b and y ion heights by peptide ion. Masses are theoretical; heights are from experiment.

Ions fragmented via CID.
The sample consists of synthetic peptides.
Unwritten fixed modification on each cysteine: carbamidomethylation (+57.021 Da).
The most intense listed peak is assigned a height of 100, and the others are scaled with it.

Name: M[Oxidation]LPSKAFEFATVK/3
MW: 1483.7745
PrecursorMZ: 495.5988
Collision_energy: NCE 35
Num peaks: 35
147.113 1 y1
174.118 1 y3(2+)
209.637 1 y4(2+)
246.181 1 y2
261.127 10 b2
283.171 1 y5(2+)
287.157 1 b5(2+)
322.675 1 b6(2+)
347.229 1 y3
358.180 1 b3
396.210 2 b7(2+)
418.266 2 y4
421.226 1 y7(2+)
445.212 1 b4
456.745 1 y8(2+)
460.731 2 b8(2+)
520.792 1 y9(2+)
534.265 1 b9(2+)
564.308 2 y10(2+)
565.334 3 y5
569.784 1 b10(2+)
573.307 2 b5
612.835 100 y11(2+)
620.308 1 b11(2+)
644.344 10 b6
669.377 2 y12(2+)
669.842 2 b12(2+)
694.377 4 y6
791.412 1 b7
841.445 1 y7
912.483 1 y8
920.455 1 b8
1127.609 1 y10
1138.560 1 b10
1224.662 1 y11

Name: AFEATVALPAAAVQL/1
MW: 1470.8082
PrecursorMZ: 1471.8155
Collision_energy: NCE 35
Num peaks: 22
419.193 1 b4
430.266 1 y4
501.303 1 y5
520.240 1 b5
572.340 1 y6
619.309 2 b6
669.393 100 y7
690.346 5 b7
782.477 24 y8
803.430 25 b8
853.514 14 y9
900.483 2 b9
952.583 3 y10
971.520 5 b10
1042.557 18 b11
1053.630 3 y11
1113.594 34 b12
1124.667 3 y12
1212.662 62 b13
1253.710 3 y13
1340.721 45 b14
1400.778 1 y14

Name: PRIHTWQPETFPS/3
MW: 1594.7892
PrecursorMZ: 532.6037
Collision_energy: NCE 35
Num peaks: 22
184.126 1 b3(2+)
203.103 11 y2
252.656 1 b4(2+)
254.161 1 b2
303.180 1 b5(2+)
350.171 1 y3
367.245 1 b3
396.219 1 b6(2+)
451.219 1 y4
460.248 3 b7(2+)
504.304 1 b4
573.296 1 b9(2+)
605.352 1 b5
615.283 2 y10(2+)
623.820 5 b10(2+)
677.314 1 y6
697.354 100 b11(2+)
745.881 1 b12(2+)
791.431 1 b6
805.373 1 y7
919.490 1 b7
1246.633 1 b10

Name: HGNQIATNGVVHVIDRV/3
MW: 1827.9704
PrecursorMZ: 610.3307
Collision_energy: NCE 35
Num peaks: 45
195.088 4 b2
195.111 4 y3(2+)
219.098 1 b4(2+)
274.187 11 y2
275.640 2 b5(2+)
301.187 1 y5(2+)
309.131 2 b3
311.159 3 b6(2+)
361.683 3 b7(2+)
369.716 20 y6(2+)
389.214 4 y3
419.251 13 y7(2+)
437.189 7 b4
447.215 27 b9(2+)
496.749 6 b10(2+)
497.296 8 y9(2+)
502.298 47 y4
546.283 8 b11(2+)
550.273 15 b5
554.317 10 y10(2+)
601.367 100 y5
614.813 10 b12(2+)
621.310 8 b6
640.359 9 y12(2+)
664.347 17 b13(2+)
696.902 6 y13(2+)
722.358 5 b7
738.426 41 y6
760.931 13 y14(2+)
778.402 21 b15(2+)
817.952 20 y15(2+)
836.401 7 b8
837.494 31 y7
846.463 35 y16(2+)
856.453 41 b16(2+)
893.422 14 b9
936.562 5 y8
992.491 16 b10
993.584 9 y9
1091.559 15 b11
1107.627 1 y10
1208.675 1 y11
1279.712 2 y12
1327.687 1 b13
1392.796 1 y13

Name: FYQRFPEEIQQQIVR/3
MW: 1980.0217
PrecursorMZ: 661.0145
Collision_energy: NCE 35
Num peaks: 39
194.139 1 y3(2+)
258.169 2 y4(2+)
274.187 12 y2
298.153 1 b4(2+)
311.139 9 b2
322.198 2 y5(2+)
386.227 6 y6(2+)
387.271 13 y3
420.214 3 b6(2+)
439.198 3 b3
442.769 12 y7(2+)
484.735 10 b7(2+)
507.291 2 y8(2+)
515.330 34 y4
549.256 46 b8(2+)
595.299 13 b4
605.798 83 b9(2+)
620.338 28 y10(2+)
643.389 83 y5
669.828 10 b10(2+)
693.872 11 y11(2+)
733.857 33 b11(2+)
742.367 25 b5
771.447 91 y6
797.886 22 b12(2+)
835.952 100 y13(2+)
839.420 2 b6
854.428 38 b13(2+)
884.531 7 y7
903.962 48 b14(2+)
917.484 9 y14(2+)
968.462 6 b7
1013.574 9 y8
1097.505 22 b8
1142.616 1 y9
1210.589 14 b9
1239.669 1 y10
1338.648 3 b10
1466.706 1 b11

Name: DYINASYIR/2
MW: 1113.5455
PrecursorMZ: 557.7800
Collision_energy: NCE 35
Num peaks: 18
175.119 5 y1
279.098 55 b2
288.203 12 y2
305.171 1 y5(2+)
362.193 1 y6(2+)
392.182 37 b3
418.735 19 y7(2+)
451.266 18 y3
500.267 3 y8(2+)
506.225 13 b4
538.298 46 y4
577.262 24 b5
609.336 25 y5
664.294 9 b6
723.378 100 y6
827.357 7 b7
836.462 67 y7
940.441 13 b8